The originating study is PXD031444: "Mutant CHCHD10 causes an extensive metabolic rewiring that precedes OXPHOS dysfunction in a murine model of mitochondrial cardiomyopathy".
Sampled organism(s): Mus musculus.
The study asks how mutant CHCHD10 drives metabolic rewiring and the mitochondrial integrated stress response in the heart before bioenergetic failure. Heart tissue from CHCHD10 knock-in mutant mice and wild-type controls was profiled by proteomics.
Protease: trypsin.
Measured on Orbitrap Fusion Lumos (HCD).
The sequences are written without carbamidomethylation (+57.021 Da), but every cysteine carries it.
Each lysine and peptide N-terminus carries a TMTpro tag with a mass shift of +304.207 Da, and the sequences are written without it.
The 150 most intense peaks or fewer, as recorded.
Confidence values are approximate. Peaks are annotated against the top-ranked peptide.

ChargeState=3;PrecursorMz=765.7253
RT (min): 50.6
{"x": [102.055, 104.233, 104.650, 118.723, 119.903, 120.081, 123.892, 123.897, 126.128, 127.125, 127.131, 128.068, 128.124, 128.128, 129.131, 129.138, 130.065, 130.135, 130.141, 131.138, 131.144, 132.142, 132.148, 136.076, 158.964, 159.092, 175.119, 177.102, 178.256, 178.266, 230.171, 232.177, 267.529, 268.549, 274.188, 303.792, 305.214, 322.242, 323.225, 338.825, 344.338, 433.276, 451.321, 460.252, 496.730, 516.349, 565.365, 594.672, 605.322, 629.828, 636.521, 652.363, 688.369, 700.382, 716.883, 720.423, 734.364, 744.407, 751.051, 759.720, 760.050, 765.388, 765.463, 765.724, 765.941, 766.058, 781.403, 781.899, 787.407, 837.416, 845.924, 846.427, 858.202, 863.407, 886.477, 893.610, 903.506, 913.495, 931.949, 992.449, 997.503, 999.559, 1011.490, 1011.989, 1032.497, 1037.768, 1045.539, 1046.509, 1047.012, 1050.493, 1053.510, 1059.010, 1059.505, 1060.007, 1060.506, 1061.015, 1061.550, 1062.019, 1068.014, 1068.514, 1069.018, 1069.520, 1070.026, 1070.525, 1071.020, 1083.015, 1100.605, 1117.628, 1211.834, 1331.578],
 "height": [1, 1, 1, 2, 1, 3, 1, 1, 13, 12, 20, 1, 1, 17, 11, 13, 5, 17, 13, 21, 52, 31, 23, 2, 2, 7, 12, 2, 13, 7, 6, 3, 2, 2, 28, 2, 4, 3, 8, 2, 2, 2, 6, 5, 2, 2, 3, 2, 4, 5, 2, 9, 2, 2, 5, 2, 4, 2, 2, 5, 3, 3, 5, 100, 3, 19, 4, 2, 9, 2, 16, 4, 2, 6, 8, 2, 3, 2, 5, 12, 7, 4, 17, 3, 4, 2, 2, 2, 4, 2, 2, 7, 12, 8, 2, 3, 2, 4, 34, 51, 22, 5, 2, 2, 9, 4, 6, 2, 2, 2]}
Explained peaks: E immonium (102.055) | tag reporter (126.128) | tag reporter (127.125) | tag reporter (127.131) | tag reporter (128.124) | tag reporter (128.128) | tag reporter (129.131) | tag reporter (129.138) | tag reporter (130.135) | tag reporter (130.141) | tag reporter (131.138) | tag reporter (131.144) | tag reporter (132.142) | tag reporter (132.148) | W immonium (159.092) | y1 (175.119) | y2 (274.188) | intact tag (305.214) | b1 (433.276) | y4 (460.252) | b3 (605.322) | y11(2+) (652.363) | y12(2+) (716.883) | b4 (734.364) | precursor-H2O(3+) (759.720) | precursor-H2O(3+) 13C (760.050) | precursor(3+) (765.724) | precursor(3+) 13C (766.058) | y13(2+) (781.403) | y13(2+) 13C (781.899) | y7-NH3 (787.407) | y14-NH3(2+) (837.416) | y14(2+) (845.924) | y14(2+) 13C (846.427) | b5 (863.407) | y8-NH3 (886.477) | y8 (903.506) | y16(2+) (931.949) | b6 (992.449) | y9-NH3 (999.559) | b15(2+) (1011.490) | b15(2+) 13C (1011.989) | y10-NH3 (1100.605) | y10 (1117.628)
Leading candidate: QGDEEEWTIVSTRGEVR
Certainty: secure, 99%
Calculated monoisotopic mass: 2294.1463 Da | Precursor mass error: +3.4 ppm | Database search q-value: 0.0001 | Species: Mus musculus | Residues whose order the peaks leave open: G2-D3, T8-I9, V10-R13, G14-E15